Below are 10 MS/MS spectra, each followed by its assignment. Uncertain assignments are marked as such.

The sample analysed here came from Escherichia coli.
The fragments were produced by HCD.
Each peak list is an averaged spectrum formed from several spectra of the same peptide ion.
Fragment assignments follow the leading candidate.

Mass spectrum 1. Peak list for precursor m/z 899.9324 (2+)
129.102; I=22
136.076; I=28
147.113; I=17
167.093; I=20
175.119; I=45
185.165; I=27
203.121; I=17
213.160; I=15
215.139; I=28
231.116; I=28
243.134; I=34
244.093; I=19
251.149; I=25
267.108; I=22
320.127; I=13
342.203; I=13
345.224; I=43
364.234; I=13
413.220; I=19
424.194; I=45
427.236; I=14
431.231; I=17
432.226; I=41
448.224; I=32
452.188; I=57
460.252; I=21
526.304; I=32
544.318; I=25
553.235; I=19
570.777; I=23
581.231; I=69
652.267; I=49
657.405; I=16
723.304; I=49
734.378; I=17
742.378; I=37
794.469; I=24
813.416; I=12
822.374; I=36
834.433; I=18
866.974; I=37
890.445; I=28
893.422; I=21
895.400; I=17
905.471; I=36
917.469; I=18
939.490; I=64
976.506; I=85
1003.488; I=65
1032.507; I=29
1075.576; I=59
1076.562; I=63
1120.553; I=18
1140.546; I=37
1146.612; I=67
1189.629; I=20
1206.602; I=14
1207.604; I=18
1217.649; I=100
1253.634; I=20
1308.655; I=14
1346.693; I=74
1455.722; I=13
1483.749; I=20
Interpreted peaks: b6 (581.231); y10 (1076.562); b5 (452.188); b8 (723.304); b7 (652.267); a5 (424.194); y1 (175.119); b9 (822.374); b3 (244.093); a6 (553.235)
Shortlist:
1. GDAAHEAAVAAN(deam)VAMLMR | probable
Calculated mass: 1797.8502 Da | Matched intensity: 22%

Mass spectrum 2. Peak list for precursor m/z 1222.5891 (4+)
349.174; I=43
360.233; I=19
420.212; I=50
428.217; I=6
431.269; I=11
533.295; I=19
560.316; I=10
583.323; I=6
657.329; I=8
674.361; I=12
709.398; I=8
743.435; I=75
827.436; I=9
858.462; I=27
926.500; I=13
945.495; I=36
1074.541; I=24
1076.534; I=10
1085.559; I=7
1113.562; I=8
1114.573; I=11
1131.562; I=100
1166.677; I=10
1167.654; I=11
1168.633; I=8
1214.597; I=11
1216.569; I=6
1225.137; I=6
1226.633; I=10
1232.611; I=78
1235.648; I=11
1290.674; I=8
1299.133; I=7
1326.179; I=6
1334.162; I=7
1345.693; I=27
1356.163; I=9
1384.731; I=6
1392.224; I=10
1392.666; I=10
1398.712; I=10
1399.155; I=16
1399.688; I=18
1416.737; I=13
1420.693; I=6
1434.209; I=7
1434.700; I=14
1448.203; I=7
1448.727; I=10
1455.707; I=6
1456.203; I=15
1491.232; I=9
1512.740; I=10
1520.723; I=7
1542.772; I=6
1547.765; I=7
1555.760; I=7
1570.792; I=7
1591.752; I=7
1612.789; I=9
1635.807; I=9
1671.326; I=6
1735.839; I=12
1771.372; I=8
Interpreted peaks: y11 (1131.562); y12 (1232.611); y7 (743.435); y4 (420.212); y3 (349.174); y9 (945.495); y8 (858.462); y13 (1345.693); y10 (1074.541); b3 (360.233); y5 (533.295); y14-17 (1399.688); y14 (1416.737); y32-17^2+ (1735.839); b4 (431.269); y12-18 (1214.597); y11-18 M+1 (1114.573); b23^2+ (1392.224); y14-18 (1398.712); b17-17^2+ (1076.534); b5 (560.316); y11-18 (1113.562); b6-18 (657.329); y41^3+ (1547.765); y31-18^2+ (1671.326); b41^3+ (1542.772)
Shortlist:
1. FVIAEN(deam)PQWWQQFLKDHVSILAMN(deam)EDEAEALTGESDPLLASDK | uncertain
2. FVIAENPQWWQQ(deam)FLKDHVSILAMN(deam)EDEAEALTGESDPLLASDK | outside chance
3. FVIAENPQWWQ(deam)QFLKDHVSILAMN(deam)EDEAEALTGESDPLLASDK | outside chance

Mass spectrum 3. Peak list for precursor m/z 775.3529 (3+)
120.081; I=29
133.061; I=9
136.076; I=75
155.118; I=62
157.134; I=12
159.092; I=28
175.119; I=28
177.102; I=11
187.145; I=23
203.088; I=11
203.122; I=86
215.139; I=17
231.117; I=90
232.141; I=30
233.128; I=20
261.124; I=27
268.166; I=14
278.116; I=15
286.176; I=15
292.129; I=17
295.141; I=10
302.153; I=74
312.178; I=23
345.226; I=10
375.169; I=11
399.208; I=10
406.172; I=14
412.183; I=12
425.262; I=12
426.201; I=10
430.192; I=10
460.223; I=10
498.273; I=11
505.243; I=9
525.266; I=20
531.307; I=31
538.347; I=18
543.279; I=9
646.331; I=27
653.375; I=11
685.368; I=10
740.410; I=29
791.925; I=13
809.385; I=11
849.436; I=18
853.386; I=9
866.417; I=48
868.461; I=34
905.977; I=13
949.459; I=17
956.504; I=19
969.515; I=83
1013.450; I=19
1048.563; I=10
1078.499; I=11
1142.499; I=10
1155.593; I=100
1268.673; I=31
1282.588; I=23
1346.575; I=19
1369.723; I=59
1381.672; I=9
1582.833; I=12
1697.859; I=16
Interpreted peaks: imm Y (136.076); y7 (866.417); y4 (531.307); y2 (232.141); imm F (120.081); imm W (159.092); y1 (175.119); y5 (646.331); y11-64 (1282.588); y11 (1346.575); y8 (1013.450); y8-64 (949.459); b3 (278.116); b4 (406.172); y9-64 (1078.499); NPY internal (375.169); y6 (809.385); y3 (345.226); y9 (1142.499); b5 (505.243); y12-64 (1381.672); y14^2+ (853.386)
Shortlist:
1. GGYQVNPYVGFEM(ox)GYDWLGR | secure
Calculated mass: 2323.0368 Da | Matched intensity: 30%

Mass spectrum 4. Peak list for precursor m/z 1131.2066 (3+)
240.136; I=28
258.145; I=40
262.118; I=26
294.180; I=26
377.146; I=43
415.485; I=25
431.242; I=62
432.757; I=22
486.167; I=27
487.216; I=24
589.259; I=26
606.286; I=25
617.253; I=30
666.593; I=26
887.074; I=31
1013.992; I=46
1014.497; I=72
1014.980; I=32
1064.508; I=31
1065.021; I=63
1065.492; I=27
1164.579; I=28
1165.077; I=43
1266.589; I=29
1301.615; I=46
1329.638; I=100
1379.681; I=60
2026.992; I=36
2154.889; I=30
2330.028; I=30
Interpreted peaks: y16^2+ (1014.497); y17^2+ (1065.021); y3 (431.242); y23^2+ (1379.681); y21^2+ (1301.615); y19^2+ (1165.077); b3 (377.146); SGI internal (258.145); b6-17 (617.253); b11 (1164.579); SGI-18 internal (240.136); b2 (262.118); y2 (294.180)
Shortlist:
1. FNDSGIVGC(cam)LTVTPYYN(deam)RPSQEGLYQHFK | probable
Calculated mass: 3390.5979 Da | Matched intensity: 50%

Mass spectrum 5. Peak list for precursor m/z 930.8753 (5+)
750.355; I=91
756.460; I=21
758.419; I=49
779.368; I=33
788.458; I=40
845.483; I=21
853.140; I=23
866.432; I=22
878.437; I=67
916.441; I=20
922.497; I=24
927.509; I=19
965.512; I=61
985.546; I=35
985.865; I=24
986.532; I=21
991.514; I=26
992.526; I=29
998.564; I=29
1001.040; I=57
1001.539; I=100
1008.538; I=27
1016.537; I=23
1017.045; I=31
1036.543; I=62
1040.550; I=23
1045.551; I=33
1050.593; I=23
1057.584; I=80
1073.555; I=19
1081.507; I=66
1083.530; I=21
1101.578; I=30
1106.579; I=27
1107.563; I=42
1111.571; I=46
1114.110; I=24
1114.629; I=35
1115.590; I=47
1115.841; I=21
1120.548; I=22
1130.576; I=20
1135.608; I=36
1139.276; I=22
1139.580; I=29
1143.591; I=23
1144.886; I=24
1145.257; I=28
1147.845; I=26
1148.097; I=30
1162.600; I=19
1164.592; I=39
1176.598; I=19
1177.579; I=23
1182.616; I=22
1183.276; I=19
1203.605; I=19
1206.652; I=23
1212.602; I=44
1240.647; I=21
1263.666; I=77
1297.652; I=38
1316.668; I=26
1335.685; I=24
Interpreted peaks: y18^2+ M+1 (1001.539); y6 (750.355); y19^2+ (1057.584); y17^2+ (965.512); y18^2+ (1001.040); b23^2+ (1212.602); y9 (1107.563); y20^2+ M+1 (1114.629); b32^3+ (1101.578); y8-18 (992.526); b25-18^2+ (1316.668); y20^2+ (1114.110); y22^2+ (1206.652); y32^3+ (1177.579); b11 (1120.548); b17-18^2+ (866.432); b9-18 (916.441); y10-17 (1203.605)
Shortlist:
1. FTGAN(deam)TLEVEGEN(deam)GKTVINFDNAIIAAGSRPIQLPFIPHEDPR | outside chance
2. FTGANTLEVEGEN(deam)GKTVIN(deam)FDNAIIAAGSRPIQLPFIPHEDPR | outside chance
3. FTGANTLEVEGEN(deam)GKTVINFDN(deam)AIIAAGSRPIQLPFIPHEDPR | outside chance
4. FTGAN(deam)TLEVEGENGKTVIN(deam)FDNAIIAAGSRPIQLPFIPHEDPR | outside chance

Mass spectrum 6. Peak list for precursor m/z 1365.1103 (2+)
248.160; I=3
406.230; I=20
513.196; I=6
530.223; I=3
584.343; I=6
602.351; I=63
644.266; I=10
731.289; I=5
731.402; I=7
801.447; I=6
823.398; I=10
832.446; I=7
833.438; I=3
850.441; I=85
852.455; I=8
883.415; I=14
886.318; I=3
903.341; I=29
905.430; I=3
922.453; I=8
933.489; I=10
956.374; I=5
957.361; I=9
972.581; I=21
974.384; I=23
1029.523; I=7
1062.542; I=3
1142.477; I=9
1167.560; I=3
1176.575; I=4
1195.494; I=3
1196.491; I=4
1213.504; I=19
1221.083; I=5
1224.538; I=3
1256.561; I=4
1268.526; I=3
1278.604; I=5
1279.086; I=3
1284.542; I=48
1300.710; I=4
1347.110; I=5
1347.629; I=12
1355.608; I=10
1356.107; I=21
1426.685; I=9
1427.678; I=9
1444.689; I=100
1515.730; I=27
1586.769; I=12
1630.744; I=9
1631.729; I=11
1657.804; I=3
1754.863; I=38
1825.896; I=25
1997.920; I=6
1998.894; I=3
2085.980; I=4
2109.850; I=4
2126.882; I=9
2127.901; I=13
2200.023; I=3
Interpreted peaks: y6 (602.351); b14 (1284.542); b9 (903.341); b10 (974.384); precursor-18^2+ (1356.107); y4 (406.230); b13 (1213.504); b22 (2127.901); y9 (933.489); b6 (644.266); y14-18 (1427.678); b12 (1142.477); b10-17 (957.361); y7 (731.402); y8 (832.446); b5-17 (513.196); y6-18 (584.343); b7 (731.289); b10-18 (956.374); a14 (1256.561); y22 (2085.980); b13-17 (1196.491); b22-18 (2109.850); y11 (1176.575); y10 (1062.542); y23 (2200.023); y26^2+ (1279.086); b9-17 (886.318); b5 (530.223); b13-18 (1195.494); y19-17^2+ (905.430); y8 M+1 (833.438); y2 (248.160)
Shortlist:
1. GDDNKNSGDAPAAAPGN(deam)NETTEPVGTTK | probable
2. GDDNKNSGDAPAAAPGNN(deam)ETTEPVGTTK | outside chance
Calculated mass: 2728.2060 Da | Matched intensity: 44%

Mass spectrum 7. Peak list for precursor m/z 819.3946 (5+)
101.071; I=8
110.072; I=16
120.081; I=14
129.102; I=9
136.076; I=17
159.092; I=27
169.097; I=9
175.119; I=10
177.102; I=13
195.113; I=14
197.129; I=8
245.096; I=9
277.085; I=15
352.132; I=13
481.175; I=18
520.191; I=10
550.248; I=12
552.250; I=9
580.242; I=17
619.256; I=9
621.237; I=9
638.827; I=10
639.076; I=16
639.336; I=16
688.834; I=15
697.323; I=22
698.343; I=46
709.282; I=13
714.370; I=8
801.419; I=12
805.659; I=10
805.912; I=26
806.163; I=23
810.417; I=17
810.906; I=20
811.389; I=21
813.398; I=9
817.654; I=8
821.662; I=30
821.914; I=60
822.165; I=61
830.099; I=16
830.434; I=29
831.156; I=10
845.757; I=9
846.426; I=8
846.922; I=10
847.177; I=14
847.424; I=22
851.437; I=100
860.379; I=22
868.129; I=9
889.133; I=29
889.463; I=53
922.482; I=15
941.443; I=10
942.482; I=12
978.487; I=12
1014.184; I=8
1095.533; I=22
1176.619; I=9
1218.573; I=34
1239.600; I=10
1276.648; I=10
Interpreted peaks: y23^3+ (851.437); y24^3+ M+1 (889.463); y24^3+ (889.133); y5 (697.323); y14-18^2+ (847.424); b4 (481.175); y6 (810.417); b5 (580.242); imm Y (136.076); imm H (110.072); imm F (120.081); b6 (709.282); b3 (352.132); a2 (177.102); y16^2+ (978.487); b23-17^2+ (1239.600); y23^2+ (1276.648); y1 (175.119); PM(ox)M(ox)Q internal (520.191); a5 (552.250); PM(ox)M(ox)QV internal (619.256); imm Q (101.071)
Shortlist:
1. GFM(ox)EVETPM(ox)M(ox)QVIPGGASARPFITHHNALDLDMYLR | favoured
2. GFM(ox)EVETPM(ox)MQVIPGGASARPFITHHNALDLDM(ox)YLR | outside chance
3. GFM(ox)EVETPMM(ox)QVIPGGASARPFITHHNALDLDM(ox)YLR | outside chance

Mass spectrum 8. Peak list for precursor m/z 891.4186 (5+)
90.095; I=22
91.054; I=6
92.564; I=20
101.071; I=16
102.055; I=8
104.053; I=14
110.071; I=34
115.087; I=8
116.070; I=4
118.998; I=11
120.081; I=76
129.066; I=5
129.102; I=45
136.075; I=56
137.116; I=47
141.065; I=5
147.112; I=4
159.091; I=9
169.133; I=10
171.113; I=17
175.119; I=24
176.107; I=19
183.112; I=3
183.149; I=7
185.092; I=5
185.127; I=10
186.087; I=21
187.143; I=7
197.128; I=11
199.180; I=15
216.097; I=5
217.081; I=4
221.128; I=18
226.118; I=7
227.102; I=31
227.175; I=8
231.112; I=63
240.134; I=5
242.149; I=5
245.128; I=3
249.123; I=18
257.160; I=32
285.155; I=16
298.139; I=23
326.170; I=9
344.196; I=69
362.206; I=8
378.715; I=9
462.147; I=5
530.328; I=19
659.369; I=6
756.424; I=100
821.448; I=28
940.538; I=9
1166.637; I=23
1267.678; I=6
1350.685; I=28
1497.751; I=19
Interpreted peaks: y6 (756.424); imm F (120.081); b3-18 (344.196); b2-18 (231.112); imm H (110.071); PE internal (227.102); y1 (175.119); PEA internal (298.139); y10 (1166.637); y4 (530.328); a2 (221.128); b2 (249.123); LG internal (171.113); LGN internal (285.155); LL-28 internal (199.180); imm M (104.053); AI internal (185.127); y6^2+ (378.715); y8 (940.538); b3 (362.206); LL internal (227.175); imm E (102.055); y5 (659.369); y11 (1267.678); DT internal (217.081); MI internal (245.128)
Shortlist:
1. FTLLPTC(cam)C(cam)LGNCDKGPN(deam)MMIDEDTHAHLTPEAIPELLER | outside chance
2. FTLLPTC(cam)C(cam)LGN(deam)CDKGPNMMIDEDTHAHLTPEAIPELLER | outside chance

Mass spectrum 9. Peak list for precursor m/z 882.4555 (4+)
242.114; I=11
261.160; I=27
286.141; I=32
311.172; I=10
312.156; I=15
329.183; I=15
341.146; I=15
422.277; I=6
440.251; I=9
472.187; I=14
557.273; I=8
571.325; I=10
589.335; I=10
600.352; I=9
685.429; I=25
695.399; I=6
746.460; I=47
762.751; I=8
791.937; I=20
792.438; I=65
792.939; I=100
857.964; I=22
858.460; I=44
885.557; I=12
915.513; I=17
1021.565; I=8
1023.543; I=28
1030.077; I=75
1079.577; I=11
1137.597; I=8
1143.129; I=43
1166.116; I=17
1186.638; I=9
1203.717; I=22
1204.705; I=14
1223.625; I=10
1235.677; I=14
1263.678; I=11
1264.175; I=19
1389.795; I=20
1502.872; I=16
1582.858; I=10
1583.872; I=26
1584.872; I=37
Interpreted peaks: y17^2+ (1030.077); y6 (746.460); y19^2+ (1143.129); b2 (261.160); y10 (1203.717); y11 (1389.795); y22^2+ M+1 (1264.175); y15-18^2+ (915.513); y12 (1502.872); EPN internal (341.146); EPNM internal (472.187); y10 M+1 (1204.705); y22^2+ (1263.678); GPS internal (242.114); y20^2+ (1186.638); PLNFK internal (600.352); y17-17^2+ (1021.565); PNMTI internal (557.273); y11^2+ (695.399); y3 (422.277)
Shortlist:
1. FLN(deam)TLYTM(ox)GPSPEPNMTILWSEKLPLNFKK | favoured
2. FLNTLYTM(ox)GPSPEPN(deam)MTILWSEKLPLNFKK | outside chance

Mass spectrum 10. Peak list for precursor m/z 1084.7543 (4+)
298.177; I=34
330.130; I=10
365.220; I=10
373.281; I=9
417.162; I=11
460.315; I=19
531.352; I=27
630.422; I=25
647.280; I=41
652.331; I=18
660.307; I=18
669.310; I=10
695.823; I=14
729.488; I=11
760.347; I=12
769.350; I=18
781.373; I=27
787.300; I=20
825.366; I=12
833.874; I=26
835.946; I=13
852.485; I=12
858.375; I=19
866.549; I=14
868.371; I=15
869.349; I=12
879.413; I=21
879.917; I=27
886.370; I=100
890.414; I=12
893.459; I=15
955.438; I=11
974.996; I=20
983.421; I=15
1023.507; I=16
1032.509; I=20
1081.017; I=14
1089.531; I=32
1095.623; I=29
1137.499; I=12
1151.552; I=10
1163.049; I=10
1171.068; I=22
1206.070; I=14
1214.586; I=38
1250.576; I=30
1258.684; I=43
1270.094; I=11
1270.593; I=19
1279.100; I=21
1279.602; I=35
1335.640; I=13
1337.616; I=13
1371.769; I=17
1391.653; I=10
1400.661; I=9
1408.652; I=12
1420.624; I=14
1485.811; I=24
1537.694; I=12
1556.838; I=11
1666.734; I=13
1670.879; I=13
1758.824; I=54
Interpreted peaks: b8 (886.370); y11 (1258.684); y21^2+ (1214.586); y22^2+ M+1 (1279.602); y19^2+ (1089.531); b12 (1250.576); y10 (1095.623); y5 (531.352); b16^2+ (833.874); y6 (630.422); y13 (1485.811); y20^2+ (1171.068); y22^2+ (1279.100); y17^2+ (974.996); b7 (787.300); y18^2+ (1032.509); y22-17^2+ (1270.593); a8 (858.375); y4 (460.315); b13-18^2+ (660.307); b15^2+ (769.350); y12 (1371.769); y18-18^2+ (1023.507); y16^2+ (893.459); b9 (983.421); b8-18 (868.371); y8 (866.549); b14-18^2+ (695.823); y19-17^2+ (1081.017); y21-17^2+ (1206.070); b13 (1337.616); y15^2+ (835.946); b16 (1666.734); y23^2+ (1335.640); y15 (1670.879); b14 (1408.652); b15-18^2+ (760.347); b11 (1137.499); b8-17 (869.349); b17^2+ (890.414); b15 (1537.694); b16-17^2+ (825.366); SAEE internal (417.162); y22-18^2+ (1270.094); a9 (955.438); y7 (729.488); y14 (1556.838); PPGL internal (365.220); b13^2+ (669.310); AEE internal (330.130); y3 (373.281)
Shortlist:
1. FDGNTDHVPPGLSAEELESYNDYDNANLYNDHVVASLIK | secure
Calculated mass: 4334.9880 Da | Matched intensity: 77%